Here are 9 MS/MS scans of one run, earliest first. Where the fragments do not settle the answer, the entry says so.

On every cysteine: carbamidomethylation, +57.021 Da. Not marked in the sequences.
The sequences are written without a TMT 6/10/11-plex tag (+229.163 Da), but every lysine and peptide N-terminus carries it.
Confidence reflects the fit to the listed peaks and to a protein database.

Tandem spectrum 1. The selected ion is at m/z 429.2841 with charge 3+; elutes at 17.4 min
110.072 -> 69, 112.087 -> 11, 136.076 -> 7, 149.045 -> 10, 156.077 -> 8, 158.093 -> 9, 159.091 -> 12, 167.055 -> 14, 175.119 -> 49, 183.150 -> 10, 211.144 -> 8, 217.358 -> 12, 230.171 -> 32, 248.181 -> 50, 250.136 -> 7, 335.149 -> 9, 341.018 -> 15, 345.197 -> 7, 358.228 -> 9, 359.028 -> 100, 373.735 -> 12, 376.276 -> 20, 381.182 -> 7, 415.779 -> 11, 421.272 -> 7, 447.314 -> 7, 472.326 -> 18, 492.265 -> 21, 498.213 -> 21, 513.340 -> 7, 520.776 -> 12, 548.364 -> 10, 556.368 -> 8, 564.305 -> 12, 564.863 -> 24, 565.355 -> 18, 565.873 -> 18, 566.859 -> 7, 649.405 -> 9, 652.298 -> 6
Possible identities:
  KATALPAR, 90%
Assigned peaks: 112.087 = immonium R-NH3; 158.093 = y1-NH3; 175.119 = y1; 230.171 = cleaved tag; 415.779 = b4 2+; 472.326 = b5 2+; 556.368 = b7 2+

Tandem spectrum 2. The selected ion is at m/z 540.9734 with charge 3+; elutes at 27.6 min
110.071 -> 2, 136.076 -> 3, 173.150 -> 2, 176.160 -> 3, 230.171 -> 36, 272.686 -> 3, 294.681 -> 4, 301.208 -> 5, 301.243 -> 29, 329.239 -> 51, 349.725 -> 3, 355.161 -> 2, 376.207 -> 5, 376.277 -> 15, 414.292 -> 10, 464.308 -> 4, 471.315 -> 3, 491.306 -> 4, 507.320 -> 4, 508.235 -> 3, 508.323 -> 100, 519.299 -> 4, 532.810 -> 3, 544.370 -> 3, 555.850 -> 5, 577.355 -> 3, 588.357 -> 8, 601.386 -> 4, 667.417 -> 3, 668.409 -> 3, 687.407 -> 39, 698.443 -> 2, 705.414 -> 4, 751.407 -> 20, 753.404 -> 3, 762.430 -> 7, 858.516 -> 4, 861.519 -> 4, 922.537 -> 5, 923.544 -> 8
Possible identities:
  AIYQGPSSPDK, 99%
Assigned peaks: 136.076 = immonium Y; 230.171 = cleaved tag; 294.681 = y3 2+; 301.208 = b1; 376.277 = y1; 414.292 = b2; 491.306 = y2; 577.355 = b3; 588.357 = y3; 687.407 = b4-H2O; 705.414 = b4; 762.430 = b5

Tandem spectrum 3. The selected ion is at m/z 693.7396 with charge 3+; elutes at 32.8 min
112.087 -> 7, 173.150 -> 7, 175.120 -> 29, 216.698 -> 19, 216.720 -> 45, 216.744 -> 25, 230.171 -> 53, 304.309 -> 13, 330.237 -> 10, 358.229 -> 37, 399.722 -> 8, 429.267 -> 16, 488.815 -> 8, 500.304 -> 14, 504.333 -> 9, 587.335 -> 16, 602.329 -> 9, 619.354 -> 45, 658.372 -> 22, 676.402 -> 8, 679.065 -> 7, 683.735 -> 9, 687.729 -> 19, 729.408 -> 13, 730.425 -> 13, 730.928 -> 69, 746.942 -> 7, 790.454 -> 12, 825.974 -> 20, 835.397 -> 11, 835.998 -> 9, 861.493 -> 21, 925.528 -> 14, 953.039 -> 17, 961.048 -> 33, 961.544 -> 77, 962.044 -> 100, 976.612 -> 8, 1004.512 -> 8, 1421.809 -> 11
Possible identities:
  QAASAASTSVKPIFSR, 99%
Assigned peaks: 112.087 = immonium R-NH3; 175.120 = y1; 230.171 = cleaved tag; 330.237 = a1; 358.229 = b1; 429.267 = b2; 488.815 = y6 2+; 500.304 = b3; 587.335 = b4; 602.329 = y5-NH3; 619.354 = y5; 658.372 = b5; 687.729 = precursor-H2O 3+; 729.408 = b6; 730.928 = b11 2+; 746.942 = y12 2+; 790.454 = y13 2+; 825.974 = y14 2+; 835.998 = b13 2+; 861.493 = y15 2+; 953.039 = b15 2+; 976.612 = y6; 1004.512 = b9

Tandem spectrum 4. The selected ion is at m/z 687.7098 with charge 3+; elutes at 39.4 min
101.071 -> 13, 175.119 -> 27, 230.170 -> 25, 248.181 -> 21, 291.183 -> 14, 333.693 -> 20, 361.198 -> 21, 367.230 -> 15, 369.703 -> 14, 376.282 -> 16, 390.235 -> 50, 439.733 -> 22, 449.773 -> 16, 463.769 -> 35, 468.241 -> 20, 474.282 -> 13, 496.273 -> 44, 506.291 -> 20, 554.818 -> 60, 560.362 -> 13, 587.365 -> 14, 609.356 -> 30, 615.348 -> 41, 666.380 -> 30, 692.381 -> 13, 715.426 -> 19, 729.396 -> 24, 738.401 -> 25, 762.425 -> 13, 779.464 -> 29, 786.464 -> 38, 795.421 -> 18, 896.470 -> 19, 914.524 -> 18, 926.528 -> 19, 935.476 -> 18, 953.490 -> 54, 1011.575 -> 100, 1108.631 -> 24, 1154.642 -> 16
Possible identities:
  HEIEGTGPPQAQLLWR, 99%
Assigned peaks: 101.071 = immonium Q; 175.119 = y1; 230.170 = cleaved tag; 361.198 = y2; 367.230 = b1; 369.703 = b4 2+; 439.733 = b6-H2O 2+; 468.241 = b7-H2O 2+; 474.282 = y3; 496.273 = b2; 506.291 = y8 2+; 554.818 = y9 2+; 587.365 = y4; 609.356 = b3; 715.426 = y5; 738.401 = b4; 786.464 = y6; 795.421 = b5; 896.470 = b6; 914.524 = y7; 935.476 = b7-H2O; 953.490 = b7; 1011.575 = y8; 1108.631 = y9

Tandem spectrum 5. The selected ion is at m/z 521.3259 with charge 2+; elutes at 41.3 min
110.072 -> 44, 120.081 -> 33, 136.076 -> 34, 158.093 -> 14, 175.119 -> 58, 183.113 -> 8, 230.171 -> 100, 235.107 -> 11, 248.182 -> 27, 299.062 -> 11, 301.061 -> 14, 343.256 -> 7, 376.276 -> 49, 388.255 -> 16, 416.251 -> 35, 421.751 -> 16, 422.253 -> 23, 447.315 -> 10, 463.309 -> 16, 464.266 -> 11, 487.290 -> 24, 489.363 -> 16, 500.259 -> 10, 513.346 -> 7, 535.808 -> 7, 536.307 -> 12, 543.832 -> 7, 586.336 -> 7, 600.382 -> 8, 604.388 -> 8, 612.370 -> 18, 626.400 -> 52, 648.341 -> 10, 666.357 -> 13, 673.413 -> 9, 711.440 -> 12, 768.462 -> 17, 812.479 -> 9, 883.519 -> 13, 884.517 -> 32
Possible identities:
  WPVVGVR, 98%
Assigned peaks: 158.093 = y1-NH3; 175.119 = y1; 230.171 = cleaved tag; 388.255 = a1; 416.251 = b1; 612.370 = b3; 626.400 = y6; 711.440 = b4; 768.462 = b5

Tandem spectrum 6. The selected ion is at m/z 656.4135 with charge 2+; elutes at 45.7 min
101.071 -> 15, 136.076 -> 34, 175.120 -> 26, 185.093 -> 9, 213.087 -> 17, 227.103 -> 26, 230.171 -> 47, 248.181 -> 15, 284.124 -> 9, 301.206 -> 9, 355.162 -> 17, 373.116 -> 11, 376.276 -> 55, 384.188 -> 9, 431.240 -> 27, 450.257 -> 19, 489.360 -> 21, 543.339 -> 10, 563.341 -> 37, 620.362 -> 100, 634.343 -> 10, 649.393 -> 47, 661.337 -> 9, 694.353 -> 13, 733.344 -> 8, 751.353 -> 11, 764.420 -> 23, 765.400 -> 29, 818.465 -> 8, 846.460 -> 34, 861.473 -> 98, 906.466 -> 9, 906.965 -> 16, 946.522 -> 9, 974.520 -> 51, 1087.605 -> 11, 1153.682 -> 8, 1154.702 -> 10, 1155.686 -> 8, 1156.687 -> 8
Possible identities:
  ALLITGIPER, 60%
Assigned peaks: 175.120 = y1; 230.171 = cleaved tag; 301.206 = b1; 384.188 = y3-NH3

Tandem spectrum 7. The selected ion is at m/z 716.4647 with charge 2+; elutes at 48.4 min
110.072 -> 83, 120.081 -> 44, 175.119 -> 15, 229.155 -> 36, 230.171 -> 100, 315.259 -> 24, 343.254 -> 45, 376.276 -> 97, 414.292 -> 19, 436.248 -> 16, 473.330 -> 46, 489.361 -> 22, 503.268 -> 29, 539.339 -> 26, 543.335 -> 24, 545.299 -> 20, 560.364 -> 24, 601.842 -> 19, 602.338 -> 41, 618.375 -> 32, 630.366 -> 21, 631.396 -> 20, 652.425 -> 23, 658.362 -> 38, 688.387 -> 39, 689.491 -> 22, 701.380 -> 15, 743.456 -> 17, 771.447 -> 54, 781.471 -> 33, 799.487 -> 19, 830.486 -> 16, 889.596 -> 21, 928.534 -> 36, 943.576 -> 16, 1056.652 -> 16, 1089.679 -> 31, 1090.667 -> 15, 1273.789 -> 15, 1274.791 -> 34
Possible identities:
  IAESLSLLK, 99%
Assigned peaks: 230.171 = cleaved tag; 315.259 = a1; 343.254 = b1; 376.276 = y1; 414.292 = b2; 489.361 = y2; 543.335 = b3; 630.366 = b4; 743.456 = b5; 830.486 = b6; 889.596 = y6; 943.576 = b7; 1056.652 = b8; 1089.679 = y8
Probable co-eluting peptide: EAVELPLTHFELYK, 3+, precursor 716.41. Ions: 539.339 = y2; 652.425 = y3; 658.362 = b4; 771.447 = b5; 781.471 = y4; 928.534 = y5

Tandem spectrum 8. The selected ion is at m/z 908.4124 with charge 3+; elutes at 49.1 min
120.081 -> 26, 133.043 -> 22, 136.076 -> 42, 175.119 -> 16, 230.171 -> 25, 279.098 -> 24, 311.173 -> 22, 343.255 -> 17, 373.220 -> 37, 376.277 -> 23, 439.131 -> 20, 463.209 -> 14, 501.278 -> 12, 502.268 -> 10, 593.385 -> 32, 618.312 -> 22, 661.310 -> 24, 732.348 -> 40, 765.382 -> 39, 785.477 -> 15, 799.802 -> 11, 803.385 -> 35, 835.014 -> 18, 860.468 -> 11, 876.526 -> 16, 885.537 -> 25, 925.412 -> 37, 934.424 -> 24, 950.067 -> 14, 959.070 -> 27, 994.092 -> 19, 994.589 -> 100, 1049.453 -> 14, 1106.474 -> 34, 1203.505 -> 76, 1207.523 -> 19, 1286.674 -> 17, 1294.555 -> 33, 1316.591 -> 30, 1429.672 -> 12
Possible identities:
  ICDFCYDLLSTGDMAACQPTR, 99%
Assigned peaks: 120.081 = immonium F; 133.043 = immonium C(cam); 136.076 = immonium Y; 175.119 = y1; 230.171 = cleaved tag; 279.098 = YD internal; 343.255 = b1; 373.220 = y3; 439.131 = CYD internal; 501.278 = y4; 618.312 = b3; 661.310 = y5; 732.348 = y6; 765.382 = b4; 803.385 = y7; 925.412 = b5; 934.424 = y8; 1049.453 = y9; 1106.474 = y10; 1203.505 = b7; 1207.523 = y11; 1294.555 = y12; 1316.591 = b8; 1429.672 = b9

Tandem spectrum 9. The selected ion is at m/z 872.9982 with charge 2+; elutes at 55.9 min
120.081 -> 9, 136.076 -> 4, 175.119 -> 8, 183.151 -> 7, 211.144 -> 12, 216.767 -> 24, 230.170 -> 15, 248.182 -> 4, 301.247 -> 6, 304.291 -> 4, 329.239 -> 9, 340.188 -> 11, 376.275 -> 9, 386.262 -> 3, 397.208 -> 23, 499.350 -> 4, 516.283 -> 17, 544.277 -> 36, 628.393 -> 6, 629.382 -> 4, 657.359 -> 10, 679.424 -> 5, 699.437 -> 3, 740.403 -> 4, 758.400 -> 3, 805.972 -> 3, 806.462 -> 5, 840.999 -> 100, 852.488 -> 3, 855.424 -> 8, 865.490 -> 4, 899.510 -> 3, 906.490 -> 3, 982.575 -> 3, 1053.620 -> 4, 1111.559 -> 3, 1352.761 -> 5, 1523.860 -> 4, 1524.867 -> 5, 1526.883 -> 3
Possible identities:
  VGIEAAEM(ox)LLANLR, 90%
Assigned peaks: 175.119 = y1; 230.170 = cleaved tag; 301.247 = a1; 329.239 = b1; 386.262 = b2; 499.350 = b3; 628.393 = b4; 699.437 = b5; 840.999 = precursor-CH4SO 2+; 899.510 = b7; 982.575 = y9-CH4SO; 1352.761 = y13-CH4SO

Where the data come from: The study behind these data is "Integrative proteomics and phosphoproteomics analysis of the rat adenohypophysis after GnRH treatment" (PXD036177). The sample analysed here came from Rattus norvegicus. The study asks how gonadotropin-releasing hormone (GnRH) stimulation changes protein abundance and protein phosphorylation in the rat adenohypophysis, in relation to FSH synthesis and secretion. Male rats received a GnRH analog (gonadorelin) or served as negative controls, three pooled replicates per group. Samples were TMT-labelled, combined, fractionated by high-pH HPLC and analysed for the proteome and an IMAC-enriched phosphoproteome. Protease: trypsin. Instrument used: Q Exactive HF. Fragmentation used: HCD.